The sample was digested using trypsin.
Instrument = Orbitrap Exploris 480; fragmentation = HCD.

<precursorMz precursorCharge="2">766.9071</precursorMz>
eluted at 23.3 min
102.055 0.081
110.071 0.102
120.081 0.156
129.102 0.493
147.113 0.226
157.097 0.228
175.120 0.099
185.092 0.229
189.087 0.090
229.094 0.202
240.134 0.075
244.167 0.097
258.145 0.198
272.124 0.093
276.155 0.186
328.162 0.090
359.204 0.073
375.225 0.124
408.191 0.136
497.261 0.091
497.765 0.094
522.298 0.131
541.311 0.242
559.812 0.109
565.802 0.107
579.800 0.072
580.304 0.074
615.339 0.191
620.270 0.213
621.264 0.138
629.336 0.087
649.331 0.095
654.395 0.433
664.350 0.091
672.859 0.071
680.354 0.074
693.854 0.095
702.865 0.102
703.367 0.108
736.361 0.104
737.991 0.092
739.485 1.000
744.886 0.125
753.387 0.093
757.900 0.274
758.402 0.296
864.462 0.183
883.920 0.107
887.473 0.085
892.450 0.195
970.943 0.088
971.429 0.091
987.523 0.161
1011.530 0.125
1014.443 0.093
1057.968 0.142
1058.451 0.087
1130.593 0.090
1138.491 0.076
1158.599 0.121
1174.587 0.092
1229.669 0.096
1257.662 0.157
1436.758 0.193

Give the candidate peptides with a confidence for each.
1. LRDTYSKFFVEK - very high, 99%

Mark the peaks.
147.113 y1 +K | 276.155 y2 +E | 375.225 y3 +V | 522.298 y4 +F | 649.331 b5 | 736.361 b6 +S | 864.462 b7 +K | 1011.530 b8 +F | 1158.599 b9 +F | 579.800 b9 2+ | 1257.662 b10 +V | 629.336 b10 2+ | 693.854 b11 2+ +E | 129.102 y1-H2O | 258.145 y2-H2O | 1130.593 y9-H2O | 565.802 y9-H2O 2+ | 497.261 b8-H2O 2+ | 1229.669 a10 | 757.900 p-H2O 2+ | 758.402 p-NH3 2+ | 102.055 immonium E | 120.081 immonium F | 497.765 b8-H2O 2+ iso1 | 580.304 b9 2+ iso1

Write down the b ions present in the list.
b5, b6, b7, b8, b9, b10 and b11.

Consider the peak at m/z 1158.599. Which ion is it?
The signal at m/z 1158.599 is annotated b9: the first 9 residues (LRDTYSKFF), charge 1+.

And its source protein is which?
Uncharacterized protein (Amuc_0326, B2UMW0), residues 181 to 192.

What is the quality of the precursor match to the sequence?
A theoretical m/z of 766.9090 puts the error at -2.5 ppm.